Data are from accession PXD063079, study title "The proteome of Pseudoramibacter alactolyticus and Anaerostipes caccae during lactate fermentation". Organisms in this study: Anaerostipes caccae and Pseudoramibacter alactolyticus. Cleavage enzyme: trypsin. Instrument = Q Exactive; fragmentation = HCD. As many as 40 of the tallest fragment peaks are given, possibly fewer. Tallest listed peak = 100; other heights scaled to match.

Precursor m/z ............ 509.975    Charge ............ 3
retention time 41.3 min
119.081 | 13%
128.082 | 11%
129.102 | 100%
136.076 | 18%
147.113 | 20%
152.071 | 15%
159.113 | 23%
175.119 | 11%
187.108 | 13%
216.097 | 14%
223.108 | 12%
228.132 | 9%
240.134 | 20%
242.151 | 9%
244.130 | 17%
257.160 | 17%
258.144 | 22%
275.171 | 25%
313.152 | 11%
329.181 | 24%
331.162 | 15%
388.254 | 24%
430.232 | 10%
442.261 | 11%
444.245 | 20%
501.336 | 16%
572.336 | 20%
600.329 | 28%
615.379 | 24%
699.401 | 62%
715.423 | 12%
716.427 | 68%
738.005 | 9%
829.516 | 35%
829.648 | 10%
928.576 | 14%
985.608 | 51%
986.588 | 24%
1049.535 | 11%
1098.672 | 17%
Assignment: VSDKIGVITNLLQK
Probability correct: 99%
Mods: none
Formula: C68H122N18O21
Theoretical neutral mass: 1526.9032 Da
Explained intensity: 81%
Backbone bonds with an ion: 11 of 13
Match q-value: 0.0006
Species: Pseudoramibacter alactolyticus
Measured neutral mass: 1526.903 Da
Stretches of unproven order: V1-S2, D3-K4
Fragment ions: 147.113 y1; 275.171 y2; 388.254 y3; 501.336 y4; 615.379 y5; 716.427 y6; 829.516 y7; 928.576 y8; 985.608 y9; 1098.672 y10; 187.108 b2; 430.232 b4; 600.329 b6; 699.401 b7; 129.102 y1-H2O; 257.160 y2-H2O; 258.144 y2-NH3; 159.113 a2; 572.336 a6; 216.097 internal TN; 228.132 internal NL; 242.151 internal LQ; 244.130 internal DK; 313.152 internal SDK-H2O; 329.181 internal ITN; 331.162 internal SDK; 442.261 internal ITNL; 444.245 internal SDKI